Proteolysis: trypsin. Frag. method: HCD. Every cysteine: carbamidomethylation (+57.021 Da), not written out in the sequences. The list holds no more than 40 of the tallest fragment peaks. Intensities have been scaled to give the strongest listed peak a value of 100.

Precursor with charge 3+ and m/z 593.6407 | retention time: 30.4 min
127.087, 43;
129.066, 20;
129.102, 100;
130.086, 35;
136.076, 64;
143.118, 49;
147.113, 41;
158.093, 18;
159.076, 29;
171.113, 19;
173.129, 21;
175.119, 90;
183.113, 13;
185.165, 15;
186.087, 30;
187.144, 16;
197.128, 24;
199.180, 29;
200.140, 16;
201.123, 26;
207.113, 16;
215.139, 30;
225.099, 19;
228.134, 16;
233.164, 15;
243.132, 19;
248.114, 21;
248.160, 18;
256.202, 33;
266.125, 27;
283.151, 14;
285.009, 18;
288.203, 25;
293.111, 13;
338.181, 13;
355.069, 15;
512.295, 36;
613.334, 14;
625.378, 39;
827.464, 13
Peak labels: 175.119 [y1 +R], 288.203 [y2 +I], 512.295 [y4 +SH], 625.378 [y5 +L], 129.066 [b2 +GA], 266.125 [b3 +H], 158.093 [y1-NH3], 248.114 [b3-H2O], 228.134 [int. GLG], 338.181 [int. LSH]
Rank 1: GAHQGQGLGNSFLSHIR
Probability: 0.90
Other contenders: none found
Chemical formula: C76H119N27O23
Error: +1.7 ppm
Matched intensity: 28%
Precursor neutral mass: 1777.900 Da
Stretches of unproven order: G1-A2, Q4-F12, S14-H15